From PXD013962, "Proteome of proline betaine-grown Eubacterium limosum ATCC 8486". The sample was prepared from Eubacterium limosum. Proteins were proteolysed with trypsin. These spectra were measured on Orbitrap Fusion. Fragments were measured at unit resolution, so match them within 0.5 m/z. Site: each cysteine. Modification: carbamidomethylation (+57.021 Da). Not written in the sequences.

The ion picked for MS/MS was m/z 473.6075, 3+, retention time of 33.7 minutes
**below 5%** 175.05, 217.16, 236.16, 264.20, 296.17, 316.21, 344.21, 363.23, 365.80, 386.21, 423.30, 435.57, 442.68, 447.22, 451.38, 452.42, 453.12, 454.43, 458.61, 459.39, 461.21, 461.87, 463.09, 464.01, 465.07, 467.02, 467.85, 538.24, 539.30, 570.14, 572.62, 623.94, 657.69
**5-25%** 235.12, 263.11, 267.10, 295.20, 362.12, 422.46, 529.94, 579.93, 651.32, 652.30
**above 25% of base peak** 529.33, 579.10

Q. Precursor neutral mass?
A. In daltons, 1417.801, from (m/z − 1.00728) × 3.

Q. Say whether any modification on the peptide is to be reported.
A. No modifications to list.

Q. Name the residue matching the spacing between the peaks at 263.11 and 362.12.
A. Here the gap is 99.01, a match for valine (V) with its residue mass of 99.07.

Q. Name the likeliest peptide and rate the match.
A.
  DFVTLLNMKPLK (0.99)

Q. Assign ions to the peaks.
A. [(235.12, "a2"), (263.11, "b2"), (344.21, "b3-H2O"), (362.12, "b3"), (363.23, "b3 iso1"), (365.80, "y6 2+"), (422.46, "y7 2+"), (529.33, "y9 2+"), (579.10, "y10 2+")]

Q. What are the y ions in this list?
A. y6, y7, y9 and y10.

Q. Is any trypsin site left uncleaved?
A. No.

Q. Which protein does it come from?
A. Phosphoenolpyruvate carboxykinase (PTZ04_14335, A0ABT5UR66), residues 69 to 80 (shared; other genes: 2).